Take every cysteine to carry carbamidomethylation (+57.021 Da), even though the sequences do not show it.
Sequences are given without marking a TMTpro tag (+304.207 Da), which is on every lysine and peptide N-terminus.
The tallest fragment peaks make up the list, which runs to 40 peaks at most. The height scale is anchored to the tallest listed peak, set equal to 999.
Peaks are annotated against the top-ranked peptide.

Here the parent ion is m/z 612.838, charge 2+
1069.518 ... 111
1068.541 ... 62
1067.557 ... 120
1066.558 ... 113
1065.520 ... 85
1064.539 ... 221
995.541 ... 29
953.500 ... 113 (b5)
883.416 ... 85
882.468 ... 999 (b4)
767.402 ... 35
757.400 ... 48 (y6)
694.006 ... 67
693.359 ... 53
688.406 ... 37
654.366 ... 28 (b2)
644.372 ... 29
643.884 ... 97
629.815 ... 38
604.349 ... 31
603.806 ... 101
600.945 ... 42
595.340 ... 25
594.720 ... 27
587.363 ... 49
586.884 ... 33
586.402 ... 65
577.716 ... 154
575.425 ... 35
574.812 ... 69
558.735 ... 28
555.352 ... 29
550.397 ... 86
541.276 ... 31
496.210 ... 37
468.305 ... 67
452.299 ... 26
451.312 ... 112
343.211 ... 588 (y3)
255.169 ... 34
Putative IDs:
1) YWLDAPR	high
Modified residues: only the fixed ones; Theoretical neutral mass: 1223.6623 Da; Backbone bonds with an ion: 4 of 6; Measured neutral mass: 1223.661 Da

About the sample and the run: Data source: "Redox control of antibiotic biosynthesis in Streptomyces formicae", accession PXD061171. This sample is of Streptomyces formicae origin. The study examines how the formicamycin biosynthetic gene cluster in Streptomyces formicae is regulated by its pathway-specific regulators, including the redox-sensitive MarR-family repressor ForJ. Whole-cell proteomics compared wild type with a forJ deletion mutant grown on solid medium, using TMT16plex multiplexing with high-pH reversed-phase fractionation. Recorded for this sample: material: whole-cell biomass; medium: SFM agar; time: 5 days growth. Enzyme: trypsin. Fragment spectra were generated by CID and measured on Orbitrap Eclipse.